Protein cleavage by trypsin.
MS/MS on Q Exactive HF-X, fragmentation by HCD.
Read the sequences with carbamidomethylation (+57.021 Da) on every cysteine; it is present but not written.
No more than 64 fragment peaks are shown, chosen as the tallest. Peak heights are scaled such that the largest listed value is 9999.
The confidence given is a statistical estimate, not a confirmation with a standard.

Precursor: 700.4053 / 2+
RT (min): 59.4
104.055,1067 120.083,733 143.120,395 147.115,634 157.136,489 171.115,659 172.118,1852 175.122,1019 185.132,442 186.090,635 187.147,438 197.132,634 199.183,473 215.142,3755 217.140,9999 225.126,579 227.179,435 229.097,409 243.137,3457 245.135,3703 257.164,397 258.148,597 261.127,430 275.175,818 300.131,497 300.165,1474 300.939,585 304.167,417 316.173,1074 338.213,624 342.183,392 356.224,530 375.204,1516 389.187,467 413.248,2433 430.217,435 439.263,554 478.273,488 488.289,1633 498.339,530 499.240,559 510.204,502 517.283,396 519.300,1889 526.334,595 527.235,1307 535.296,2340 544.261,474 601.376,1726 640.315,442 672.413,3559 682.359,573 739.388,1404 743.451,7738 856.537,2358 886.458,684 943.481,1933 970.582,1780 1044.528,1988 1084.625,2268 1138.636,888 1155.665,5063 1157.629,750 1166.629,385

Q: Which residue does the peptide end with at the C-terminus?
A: R (arginine).

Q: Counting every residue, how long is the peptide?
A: 13 residues in total.

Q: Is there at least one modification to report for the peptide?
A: None to report.

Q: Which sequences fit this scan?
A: MIANNLAALLAER (confidence 0.90)

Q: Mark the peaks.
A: a2 at 217.140, y7 at 743.451, y11 at 1155.665, b2 at 245.135, y6 at 672.413, y8 at 856.537, y10 at 1084.625, y9 at 970.582, y5 at 601.376, y4 at 488.289, y3 at 375.204, b5-NH3 at 527.235, b3 at 316.173, M immonium at 104.055, y1 at 175.122, y11-NH3 at 1138.636, int AN at 186.090, int IA-CO at 157.136, b5 at 544.261, int LL-CO at 199.183, int IA at 185.132, b6-NH3 at 640.315, b4 at 430.217, int LL at 227.179, y2 at 304.167, int NN at 229.097, int NNL at 342.183

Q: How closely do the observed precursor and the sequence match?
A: m/z calculated: 700.3899. Resulting error: +21.9 ppm.